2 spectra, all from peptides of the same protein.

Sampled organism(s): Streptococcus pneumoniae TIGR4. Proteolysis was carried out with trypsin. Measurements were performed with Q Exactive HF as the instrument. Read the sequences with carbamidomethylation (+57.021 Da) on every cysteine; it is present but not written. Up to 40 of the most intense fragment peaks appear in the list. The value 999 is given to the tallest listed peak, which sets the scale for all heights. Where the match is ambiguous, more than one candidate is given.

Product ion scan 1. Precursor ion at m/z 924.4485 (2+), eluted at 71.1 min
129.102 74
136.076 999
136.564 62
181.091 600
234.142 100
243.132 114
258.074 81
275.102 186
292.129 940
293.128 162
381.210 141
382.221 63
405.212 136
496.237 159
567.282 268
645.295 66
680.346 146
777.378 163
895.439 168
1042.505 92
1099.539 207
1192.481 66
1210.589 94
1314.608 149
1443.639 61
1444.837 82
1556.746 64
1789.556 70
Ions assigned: [(234.142, "y(2)"), (381.210, "y(3)"), (496.237, "y(4)"), (567.282, "y(5)"), (680.346, "y(6)"), (895.439, "y(8)"), (1042.505, "y(9)"), (1099.539, "y(10)"), (1314.608, "y(12)"), (1443.639, "y(13)"), (1556.746, "y(14)"), (292.129, "b(2)"), (405.212, "b(3)"), (129.102, "y(1)-H2O"), (777.378, "y(7)-NH3"), (1210.589, "y(11)-NH3"), (275.102, "b(2)-NH3"), (243.132, "int LE"), (136.076, "Imm-Y")]
Leading candidate: YQLESQGFTNIADFSK
ID confidence: firm

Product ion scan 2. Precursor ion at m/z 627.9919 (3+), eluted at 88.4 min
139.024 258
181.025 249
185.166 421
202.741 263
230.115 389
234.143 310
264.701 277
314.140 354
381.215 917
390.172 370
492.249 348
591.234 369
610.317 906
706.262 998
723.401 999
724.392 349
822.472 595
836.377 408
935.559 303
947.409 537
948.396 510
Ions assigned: [(234.143, "y(2)"), (381.215, "y(3)"), (610.317, "y(5)"), (723.401, "y(6)"), (822.472, "y(7)"), (935.559, "y(8)"), (314.140, "b(3)"), (591.234, "b(5)"), (706.262, "b(6)"), (947.409, "b(8)"), (492.249, "y(4)-NH3"), (230.115, "int TQ")]
Leading candidate: SPEYNDLQLVLTQFSK
ID confidence: firm

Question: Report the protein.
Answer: Protein DltD (dltD, A0A0H2US53).

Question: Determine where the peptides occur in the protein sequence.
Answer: SPEYNDLQLVLTQFSK (289-304), YQLESQGFTNIADFSK (340-355).

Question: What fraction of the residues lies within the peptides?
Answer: 32 of its 416 residues (8%).